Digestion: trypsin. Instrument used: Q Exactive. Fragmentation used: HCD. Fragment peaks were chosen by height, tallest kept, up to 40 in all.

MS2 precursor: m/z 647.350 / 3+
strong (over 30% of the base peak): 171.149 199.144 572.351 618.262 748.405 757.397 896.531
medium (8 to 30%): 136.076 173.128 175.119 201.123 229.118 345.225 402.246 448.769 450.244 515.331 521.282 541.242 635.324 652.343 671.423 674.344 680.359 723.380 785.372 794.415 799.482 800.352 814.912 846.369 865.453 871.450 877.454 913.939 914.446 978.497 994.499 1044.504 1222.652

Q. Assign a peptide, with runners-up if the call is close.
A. VVIDPGHGGPDPGAVGIGGLR
Conf.: 99%
Competing matches: -

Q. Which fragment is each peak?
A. a2 (171.149); y1 (175.119); b2 (199.144); internal ID-CO (201.123); internal ID (229.118); y3 (345.225); y4 (402.246); y10++ (448.769); y5 (515.331); y6 (572.351); y7 (671.423); y15++ (680.359); y17++ (757.397); y9 (799.482); y18++ (814.912); y19++ (871.450); y10 (896.531); b11 (1044.504); y14 (1222.652)

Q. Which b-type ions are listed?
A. b2 and b11.

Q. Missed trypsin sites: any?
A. No, none.

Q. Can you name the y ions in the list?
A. y1, y3, y4, y5, y6, y7, y9, y10, y14, y15, y17, y18 and y19.